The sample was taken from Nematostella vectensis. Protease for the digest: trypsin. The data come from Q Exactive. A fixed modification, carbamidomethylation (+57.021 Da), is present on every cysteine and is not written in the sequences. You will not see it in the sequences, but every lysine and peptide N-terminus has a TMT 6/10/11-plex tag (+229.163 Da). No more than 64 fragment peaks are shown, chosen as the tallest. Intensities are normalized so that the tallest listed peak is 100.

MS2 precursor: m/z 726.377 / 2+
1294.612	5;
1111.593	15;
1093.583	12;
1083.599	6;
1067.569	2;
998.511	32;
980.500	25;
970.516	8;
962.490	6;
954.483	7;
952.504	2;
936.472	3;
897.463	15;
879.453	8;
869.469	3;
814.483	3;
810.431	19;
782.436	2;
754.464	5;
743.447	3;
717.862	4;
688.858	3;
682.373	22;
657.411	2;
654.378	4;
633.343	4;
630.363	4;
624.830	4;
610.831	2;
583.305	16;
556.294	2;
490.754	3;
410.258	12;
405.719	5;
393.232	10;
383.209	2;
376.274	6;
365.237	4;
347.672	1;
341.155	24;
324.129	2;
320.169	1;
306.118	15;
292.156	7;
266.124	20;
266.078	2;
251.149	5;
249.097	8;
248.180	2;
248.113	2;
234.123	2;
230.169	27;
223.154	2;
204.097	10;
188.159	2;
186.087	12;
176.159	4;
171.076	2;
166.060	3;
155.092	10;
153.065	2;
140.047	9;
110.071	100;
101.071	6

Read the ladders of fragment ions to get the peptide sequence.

The precursor at m/z 726.377, charge 2+, has a neutral mass of 1450.739 Da.

b-ion series, N-terminus onward, starting at 1.007 (a proton):
b1 393.232: +392.225 = Y with the terminal +229.16
b2 583.305: +190.073 = W(+3.99)
b3 682.373: +99.068 = V
b4 810.431: +128.058 = Q
b5 897.463: +87.032 = S
b6 998.511: +101.048 = T
b7 1111.593: +113.082 = L/I
Subtracting water and the last b ion from MH+: 322.14 = a gap of unknown composition

These singly charged ions give only part of the sequence: YW[Trp->Kynurenin]VQSTL[322.14 Da]. Read L as L or I.

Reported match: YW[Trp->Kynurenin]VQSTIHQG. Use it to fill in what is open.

322.14: HQG, 322.139 by calculation
Peptide mass: 1450.741 Da (calculated).

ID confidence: 90%
Annotated peaks: imm(H) = 110.071, b6+ = 998.511, whole tag = 230.169, b6-H2O+ = 980.500, y3+ = 341.155, b3+ = 682.373, internal HQ = 266.124, b4+ = 810.431, b2+ = 583.305, b5+ = 897.463, b7+ = 1111.593, y2-H2O+ = 186.087, b7-H2O+ = 1093.583, y2+ = 204.097, b1+ = 393.232, b5-H2O+ = 879.453, a6+ = 970.516, a7+ = 1083.599, imm(Q) = 101.071, internal IH = 251.149, a1+ = 365.237, precursor-NH3++ = 717.862, b8++ = 624.830, a3+ = 654.378, b9++ = 688.858, a5+ = 869.469, a4+ = 782.436, y3-NH3+ = 324.129, internal IH-CO = 223.154